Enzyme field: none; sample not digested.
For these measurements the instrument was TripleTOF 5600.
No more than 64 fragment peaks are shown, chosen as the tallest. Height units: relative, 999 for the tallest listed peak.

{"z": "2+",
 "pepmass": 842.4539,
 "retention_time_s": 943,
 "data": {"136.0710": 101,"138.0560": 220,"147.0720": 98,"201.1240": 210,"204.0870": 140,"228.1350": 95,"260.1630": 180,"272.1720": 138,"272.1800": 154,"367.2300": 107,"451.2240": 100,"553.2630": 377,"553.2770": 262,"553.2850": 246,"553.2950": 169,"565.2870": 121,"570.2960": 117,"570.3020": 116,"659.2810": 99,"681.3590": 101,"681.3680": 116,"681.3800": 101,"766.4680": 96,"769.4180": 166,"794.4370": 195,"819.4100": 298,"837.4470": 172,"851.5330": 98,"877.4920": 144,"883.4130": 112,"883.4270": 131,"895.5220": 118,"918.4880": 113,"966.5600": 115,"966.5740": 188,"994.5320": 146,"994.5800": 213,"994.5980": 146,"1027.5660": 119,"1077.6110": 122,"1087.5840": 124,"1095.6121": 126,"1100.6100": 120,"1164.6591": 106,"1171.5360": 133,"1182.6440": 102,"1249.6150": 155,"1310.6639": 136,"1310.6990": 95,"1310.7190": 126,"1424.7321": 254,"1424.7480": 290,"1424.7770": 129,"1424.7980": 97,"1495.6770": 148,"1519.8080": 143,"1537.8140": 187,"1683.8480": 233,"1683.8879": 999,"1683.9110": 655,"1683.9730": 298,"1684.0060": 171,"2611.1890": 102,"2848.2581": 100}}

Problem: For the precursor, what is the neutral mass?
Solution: First m/z − 1.00728, then × 2: 1682.893 Da.

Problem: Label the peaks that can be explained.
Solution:
260.1630	y2
553.2770	b5
681.3680	b6
794.4370	b7
994.5800	b9
1095.6121	b10
1182.6440	b11
1310.6990	b12
1424.7480	b13
1537.8140	b14
769.4180	b14++
877.4920	b8-H2O
1077.6110	b10-H2O
1519.8080	b14-H2O
966.5740	a9
1683.8879	parent

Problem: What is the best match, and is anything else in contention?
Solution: (pyro)-QGRLDKLTVTSQNLQ
Estimated probability: 0.99

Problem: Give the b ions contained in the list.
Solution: b5, b6, b7, b9, b10, b11, b12, b13 and b14.

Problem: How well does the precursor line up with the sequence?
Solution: From the calculated m/z, 842.4549, an error of -1.1 ppm follows.

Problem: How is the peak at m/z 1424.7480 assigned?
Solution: The ion at m/z 1424.7480 is b13, corresponding to the first 13 residues (QGRLDKLTVTSQN), charge 1+.

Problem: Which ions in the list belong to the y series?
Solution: y2.